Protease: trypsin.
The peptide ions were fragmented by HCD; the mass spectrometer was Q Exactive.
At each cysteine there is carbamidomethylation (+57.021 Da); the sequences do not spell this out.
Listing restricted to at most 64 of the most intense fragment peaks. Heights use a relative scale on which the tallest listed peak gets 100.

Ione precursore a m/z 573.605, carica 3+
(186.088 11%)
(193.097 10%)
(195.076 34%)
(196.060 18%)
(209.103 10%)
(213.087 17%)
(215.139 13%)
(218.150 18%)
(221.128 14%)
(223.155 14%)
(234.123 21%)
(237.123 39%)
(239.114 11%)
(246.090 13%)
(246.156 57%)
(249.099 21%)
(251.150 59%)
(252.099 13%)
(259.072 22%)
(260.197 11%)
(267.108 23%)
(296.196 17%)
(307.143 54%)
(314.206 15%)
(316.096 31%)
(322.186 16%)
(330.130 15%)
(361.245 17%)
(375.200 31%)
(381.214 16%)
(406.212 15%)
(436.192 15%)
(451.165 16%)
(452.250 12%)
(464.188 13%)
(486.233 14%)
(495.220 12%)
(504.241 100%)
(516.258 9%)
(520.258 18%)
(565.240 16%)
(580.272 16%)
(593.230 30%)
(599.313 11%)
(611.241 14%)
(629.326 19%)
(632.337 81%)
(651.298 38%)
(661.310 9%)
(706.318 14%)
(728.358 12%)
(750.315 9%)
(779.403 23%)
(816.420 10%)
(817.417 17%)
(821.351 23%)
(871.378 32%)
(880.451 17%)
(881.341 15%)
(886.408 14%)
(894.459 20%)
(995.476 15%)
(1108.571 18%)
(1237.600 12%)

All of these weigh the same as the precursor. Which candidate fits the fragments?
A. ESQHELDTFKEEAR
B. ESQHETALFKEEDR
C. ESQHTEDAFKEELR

Final answer: A, ESQHELDTFKEEAR. Matched b and y fragment ions: 10 for A, 3 for B and 1 for C.

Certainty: 0.99
Peak annotations: y2 (246.156); int EEA (330.130); y3 (375.200); b4-H2O (464.188); y4-H2O (486.233); int HELD (495.220); y4 (504.241); b5-H2O (593.230); b5 (611.241); y5 (632.337); b6-H2O (706.318); y6 (779.403); b7-H2O (821.351); y7 (880.451); y8 (995.476); y9 (1108.571); y10 (1237.600)